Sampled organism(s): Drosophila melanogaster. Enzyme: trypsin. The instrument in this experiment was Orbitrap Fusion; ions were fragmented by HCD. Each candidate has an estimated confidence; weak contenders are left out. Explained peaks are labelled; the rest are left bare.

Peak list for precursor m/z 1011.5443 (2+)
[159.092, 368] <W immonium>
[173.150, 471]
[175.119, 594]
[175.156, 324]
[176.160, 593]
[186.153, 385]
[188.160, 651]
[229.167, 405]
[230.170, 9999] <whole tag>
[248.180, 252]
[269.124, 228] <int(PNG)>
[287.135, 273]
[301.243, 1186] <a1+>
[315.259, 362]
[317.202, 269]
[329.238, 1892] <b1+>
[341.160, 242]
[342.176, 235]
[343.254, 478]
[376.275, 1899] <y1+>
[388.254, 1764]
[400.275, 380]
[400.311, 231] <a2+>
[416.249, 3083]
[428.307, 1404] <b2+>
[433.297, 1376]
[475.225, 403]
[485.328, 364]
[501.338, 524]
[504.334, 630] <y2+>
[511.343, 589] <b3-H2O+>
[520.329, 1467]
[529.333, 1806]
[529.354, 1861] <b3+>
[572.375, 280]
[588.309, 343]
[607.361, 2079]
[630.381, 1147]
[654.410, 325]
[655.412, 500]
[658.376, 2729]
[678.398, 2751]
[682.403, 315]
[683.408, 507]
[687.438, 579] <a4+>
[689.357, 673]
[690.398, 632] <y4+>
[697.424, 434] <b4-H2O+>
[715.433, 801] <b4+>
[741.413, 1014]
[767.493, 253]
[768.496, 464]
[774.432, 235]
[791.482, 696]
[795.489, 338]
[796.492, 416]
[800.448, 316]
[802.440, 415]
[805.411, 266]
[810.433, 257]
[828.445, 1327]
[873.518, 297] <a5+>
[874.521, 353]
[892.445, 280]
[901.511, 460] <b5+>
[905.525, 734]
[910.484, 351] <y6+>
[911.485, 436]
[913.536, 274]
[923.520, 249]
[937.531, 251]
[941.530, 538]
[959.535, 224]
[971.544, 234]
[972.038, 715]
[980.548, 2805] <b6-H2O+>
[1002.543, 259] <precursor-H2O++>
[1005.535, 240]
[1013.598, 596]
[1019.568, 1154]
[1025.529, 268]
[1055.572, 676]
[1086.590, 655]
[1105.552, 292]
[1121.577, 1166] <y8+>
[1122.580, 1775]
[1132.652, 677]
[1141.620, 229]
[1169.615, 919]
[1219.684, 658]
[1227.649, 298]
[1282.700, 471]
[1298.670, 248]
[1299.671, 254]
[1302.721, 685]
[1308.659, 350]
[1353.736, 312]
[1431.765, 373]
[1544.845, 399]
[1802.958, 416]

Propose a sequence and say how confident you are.
(+229.16)-VVTWWPNGYGEQK(+229.16)
How sure: 99%

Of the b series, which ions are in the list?
b1, b2, b3, b4 and b5.

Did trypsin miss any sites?
No missed sites.